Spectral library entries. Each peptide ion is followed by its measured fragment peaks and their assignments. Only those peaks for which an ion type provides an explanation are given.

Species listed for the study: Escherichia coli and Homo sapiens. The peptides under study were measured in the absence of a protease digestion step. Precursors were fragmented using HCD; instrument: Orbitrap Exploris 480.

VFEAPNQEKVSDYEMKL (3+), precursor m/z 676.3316
120.081 (I=1000) F immonium
136.076 (I=283) Y immonium
212.103 (I=100) internal PN
219.150 (I=881) a2+
230.114 (I=66) internal QE-CO
240.099 (I=48) internal QE-H2O
247.145 (I=323) b2+
249.124 (I=98) internal FE-CO
258.109 (I=140) internal QE
260.144 (I=154) internal MK
260.198 (I=236) y2+
277.118 (I=148) internal FE
340.160 (I=54) internal PNQ
348.154 (I=53) internal FEA
376.188 (I=89) b3+
391.240 (I=110) y3+
469.204 (I=65) internal PNQE
597.297 (I=48) internal PNQEK
683.343 (I=84) y5+
782.374 (I=56) y13-NH3++
790.887 (I=351) y13++
826.403 (I=190) y14++
881.924 (I=75) y15-H2O++
882.418 (I=93) y15-NH3++
885.402 (I=93) y7+
890.929 (I=137) y15++
964.457 (I=85) y16++
984.467 (I=67) y8+
1112.563 (I=72) y9+
How sure: 99%

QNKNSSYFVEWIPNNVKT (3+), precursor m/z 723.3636
120.081 (I=361) F immonium
136.076 (I=262) Y immonium
159.092 (I=483) W immonium
201.124 (I=32) internal VE-CO
212.103 (I=72) internal PN
214.119 (I=26) internal NV
219.151 (I=53) internal FV-CO
229.119 (I=41) internal VE
247.144 (I=38) internal FV
248.161 (I=82) y2+
283.143 (I=34) internal YF-CO
288.135 (I=27) internal EW-CO
311.139 (I=26) internal YF
316.129 (I=41) internal EW
326.146 (I=233) internal PNN
336.687 (I=52) y6++
425.214 (I=300) internal PNNV
461.275 (I=27) y4+
468.218 (I=33) b4-NH3+
485.227 (I=56) b8++
553.309 (I=100) internal PNNVK
575.320 (I=34) y5+
599.279 (I=50) b10++
654.360 (I=51) y6-H2O+
655.347 (I=77) y6-NH3+
672.368 (I=1000) y6+
683.812 (I=28) b11-NH3++
785.452 (I=203) y7+
804.362 (I=46) b7-H2O+
805.351 (I=83) b7-NH3+
822.377 (I=89) b7+
951.432 (I=59) b8-H2O+
952.423 (I=97) b8-NH3+
969.445 (I=99) b8+
971.532 (I=169) y8+
1050.503 (I=33) b9-H2O+
1051.497 (I=39) b9-NH3+
1068.508 (I=35) b9+
1082.563 (I=36) y9-H2O+
1100.575 (I=138) y9+
1179.544 (I=44) b10-H2O+
1180.531 (I=74) b10-NH3+
1197.555 (I=126) b10+
How sure: 99%

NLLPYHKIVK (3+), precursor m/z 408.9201
110.071 (I=334) H immonium
129.102 (I=1000) y1-H2O+
130.087 (I=85) y1-NH3+
136.076 (I=324) Y immonium
147.113 (I=135) y1+
200.140 (I=425) a2+
228.135 (I=156) b2+
442.772 (I=559) y7++
499.316 (I=130) y8++
624.426 (I=175) y5+
639.364 (I=70) internal PYHKI
738.429 (I=79) internal PYHKIV
787.487 (I=145) y6+
884.530 (I=81) y7+
How sure: 99%

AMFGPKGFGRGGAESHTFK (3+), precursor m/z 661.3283
110.071 (I=485) H immonium
120.081 (I=685) F immonium
129.102 (I=1000) y1-H2O+
130.086 (I=182) y1-NH3+
147.113 (I=391) y1+
175.090 (I=891) a2+
203.085 (I=478) b2+
226.155 (I=172) internal PK
276.169 (I=121) y2-H2O+
294.181 (I=514) y2+
395.230 (I=277) y3+
544.946 (I=228) y16+++
593.969 (I=577) y17+++
619.314 (I=144) y5+
637.650 (I=218) y18+++
655.324 (I=390) p-H2O+++
666.823 (I=90) y13-H2O++
675.830 (I=261) y13++
682.331 (I=140) b14++
725.848 (I=329) b15++
739.882 (I=93) y14++
779.400 (I=133) y15-H2O++
788.405 (I=406) y15++
794.379 (I=338) b16++
807.909 (I=166) y16-H2O++
808.407 (I=224) y16-NH3++
816.916 (I=684) y16++
835.894 (I=149) b17-H2O++
844.904 (I=185) b17++
881.448 (I=187) y17-H2O++
881.945 (I=228) y17-NH3++
890.452 (I=763) y17++
How sure: 99%